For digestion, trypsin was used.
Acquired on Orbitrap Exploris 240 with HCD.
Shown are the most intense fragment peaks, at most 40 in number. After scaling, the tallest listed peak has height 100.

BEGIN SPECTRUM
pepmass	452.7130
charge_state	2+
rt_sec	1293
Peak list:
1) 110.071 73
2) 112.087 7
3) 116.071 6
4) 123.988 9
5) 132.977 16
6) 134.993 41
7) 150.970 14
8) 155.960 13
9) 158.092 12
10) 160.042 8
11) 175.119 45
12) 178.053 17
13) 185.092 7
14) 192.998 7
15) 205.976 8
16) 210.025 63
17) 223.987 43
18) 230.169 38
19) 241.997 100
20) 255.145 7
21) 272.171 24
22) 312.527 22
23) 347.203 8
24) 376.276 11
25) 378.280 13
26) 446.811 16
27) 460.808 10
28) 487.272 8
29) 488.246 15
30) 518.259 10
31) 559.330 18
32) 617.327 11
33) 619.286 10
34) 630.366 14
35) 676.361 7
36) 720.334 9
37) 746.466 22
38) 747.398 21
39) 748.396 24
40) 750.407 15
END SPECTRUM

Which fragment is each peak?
[(175.119, "y1"), (272.171, "y2"), (488.246, "y4"), (158.092, "y1-NH3"), (619.286, "y5"), (720.334, "y6"), (112.087, "imm. R-NH3"), (185.092, "b2"), (255.145, "y2-NH3")]

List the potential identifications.
(ac)-AATMSEPR (near certain, 99%)

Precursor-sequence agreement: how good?
Theory gives m/z 452.7133; the error is then -0.6 ppm.

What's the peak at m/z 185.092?
The signal at m/z 185.092 corresponds to b2, namely the first 2 residues (AA), charge 1+.

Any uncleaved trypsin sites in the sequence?
Missed cleavages: none.

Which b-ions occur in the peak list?
b2.